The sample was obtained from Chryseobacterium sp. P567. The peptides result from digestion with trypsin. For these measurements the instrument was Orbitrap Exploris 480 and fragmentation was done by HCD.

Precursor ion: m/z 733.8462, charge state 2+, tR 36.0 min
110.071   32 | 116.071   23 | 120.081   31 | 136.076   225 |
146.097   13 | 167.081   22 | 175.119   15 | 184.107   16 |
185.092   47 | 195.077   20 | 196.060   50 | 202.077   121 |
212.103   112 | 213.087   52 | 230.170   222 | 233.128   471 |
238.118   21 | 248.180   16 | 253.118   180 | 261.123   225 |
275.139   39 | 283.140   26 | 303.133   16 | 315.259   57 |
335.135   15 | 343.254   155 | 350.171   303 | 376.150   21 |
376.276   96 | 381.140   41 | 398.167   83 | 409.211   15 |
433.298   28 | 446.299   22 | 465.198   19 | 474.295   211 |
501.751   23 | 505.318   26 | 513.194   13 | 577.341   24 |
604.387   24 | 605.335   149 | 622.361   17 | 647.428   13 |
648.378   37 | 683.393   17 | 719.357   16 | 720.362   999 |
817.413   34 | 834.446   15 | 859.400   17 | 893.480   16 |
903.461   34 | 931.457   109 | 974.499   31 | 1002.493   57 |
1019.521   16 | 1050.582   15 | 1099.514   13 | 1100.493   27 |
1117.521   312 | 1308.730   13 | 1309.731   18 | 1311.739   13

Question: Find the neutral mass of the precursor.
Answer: M = (m/z − 1.00728) × 2 = 1465.678 Da.

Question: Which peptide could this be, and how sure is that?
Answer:
1) [TMT6plex]-LMMDPNADPYA (99%)

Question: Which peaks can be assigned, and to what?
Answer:
253.118: y2
350.171: y3
465.198: y4
343.254: b1
474.295: b2
605.335: b3
720.362: b4
817.413: b5
931.457: b6
1002.493: b7
1117.521: b8
1099.514: b8-H2O
1100.493: b8-NH3
315.259: a1
446.299: a2
577.341: a3
903.461: a6
974.499: a7
184.107: internal PN-CO
185.092: internal DP-CO
212.103: internal PN
213.087: internal DP
233.128: internal PY-CO
261.123: internal PY
283.140: internal PNA
376.150: internal DPY
398.167: internal DPNA
136.076: Imm-Y
230.170: intact tag

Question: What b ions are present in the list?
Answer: b1, b2, b3, b4, b5, b6, b7 and b8.

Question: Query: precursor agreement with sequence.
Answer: Error -0.4 ppm vs. calculated m/z 733.8465.

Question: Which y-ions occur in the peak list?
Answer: y2, y3 and y4.